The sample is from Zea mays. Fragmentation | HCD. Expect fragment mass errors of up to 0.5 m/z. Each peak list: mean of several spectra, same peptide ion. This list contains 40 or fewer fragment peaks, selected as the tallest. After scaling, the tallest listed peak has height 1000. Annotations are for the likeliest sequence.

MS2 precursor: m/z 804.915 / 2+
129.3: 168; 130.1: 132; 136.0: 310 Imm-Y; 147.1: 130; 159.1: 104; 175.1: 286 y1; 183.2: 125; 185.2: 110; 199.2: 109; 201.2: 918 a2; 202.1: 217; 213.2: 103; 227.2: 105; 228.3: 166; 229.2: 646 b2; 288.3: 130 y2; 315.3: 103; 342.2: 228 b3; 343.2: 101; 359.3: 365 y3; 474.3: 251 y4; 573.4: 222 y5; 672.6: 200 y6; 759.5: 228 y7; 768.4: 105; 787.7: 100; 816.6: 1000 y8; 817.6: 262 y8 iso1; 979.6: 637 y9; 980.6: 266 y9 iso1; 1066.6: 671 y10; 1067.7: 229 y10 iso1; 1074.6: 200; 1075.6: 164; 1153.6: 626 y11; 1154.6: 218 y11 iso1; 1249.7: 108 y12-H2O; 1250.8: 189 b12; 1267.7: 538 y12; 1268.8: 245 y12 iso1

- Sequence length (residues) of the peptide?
  15 amino acid residues.

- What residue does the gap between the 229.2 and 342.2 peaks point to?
  Subtraction gives 113.0, which matches the residue mass of leucine or isoleucine (L/I) (113.1).

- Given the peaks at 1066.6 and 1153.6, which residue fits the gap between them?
  Observed 87.0, residue mass 87.0, matched to serine (S).

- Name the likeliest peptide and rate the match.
  DLLNSSYGSVVDAIR
Certainty: 0.99

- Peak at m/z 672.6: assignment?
  The ion y6 accounts for m/z 672.6: the last 6 residues (VVDAIR), charge 1+.